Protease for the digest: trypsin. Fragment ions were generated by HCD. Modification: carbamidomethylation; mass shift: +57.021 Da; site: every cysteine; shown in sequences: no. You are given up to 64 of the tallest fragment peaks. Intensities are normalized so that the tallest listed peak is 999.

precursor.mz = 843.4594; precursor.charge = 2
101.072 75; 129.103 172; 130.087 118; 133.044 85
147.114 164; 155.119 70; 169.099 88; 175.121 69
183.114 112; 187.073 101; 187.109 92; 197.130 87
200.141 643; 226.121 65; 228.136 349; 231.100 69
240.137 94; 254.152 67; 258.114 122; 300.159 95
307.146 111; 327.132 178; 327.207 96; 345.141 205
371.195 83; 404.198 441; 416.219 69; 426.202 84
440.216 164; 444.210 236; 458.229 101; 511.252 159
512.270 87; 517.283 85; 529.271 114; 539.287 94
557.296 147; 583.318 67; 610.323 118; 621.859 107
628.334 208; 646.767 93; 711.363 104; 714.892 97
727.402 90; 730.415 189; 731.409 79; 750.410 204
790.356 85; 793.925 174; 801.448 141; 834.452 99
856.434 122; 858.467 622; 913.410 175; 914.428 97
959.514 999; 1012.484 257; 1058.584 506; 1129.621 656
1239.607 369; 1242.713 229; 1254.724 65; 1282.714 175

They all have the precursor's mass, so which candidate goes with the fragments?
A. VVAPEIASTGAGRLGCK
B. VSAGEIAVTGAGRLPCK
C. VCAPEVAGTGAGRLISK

B: VSAGEIAVTGAGRLPCK.

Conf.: 0.99
Fragment assignments:
129.10: y(1)-H2O
130.09: y(1)-NH3
133.04: imm. C(cam)
147.11: y(1)
169.10: b(2)-H2O
187.07: int GE
187.11: b(2)
240.14: b(3)-H2O
300.16: int GEI
307.15: y(2)
345.14: int SAGE
371.20: int AGEI
404.20: y(3)
416.22: a(5)
426.20: b(5)-H2O
444.21: b(5)
517.28: y(4)
539.29: b(6)-H2O
557.30: b(6)
610.32: b(7)-H2O
621.86: y(12)^2
628.33: b(7)
714.89: y(14)^2
727.40: b(8)
730.42: y(6)
750.41: y(15)^2
793.93: y(16)^2
801.45: y(7)
834.45: prec-H2O^2
858.47: y(8)
959.51: y(9)
1058.58: y(10)
1129.62: y(11)
1242.71: y(12)
1254.72: a(14)
1282.71: b(14)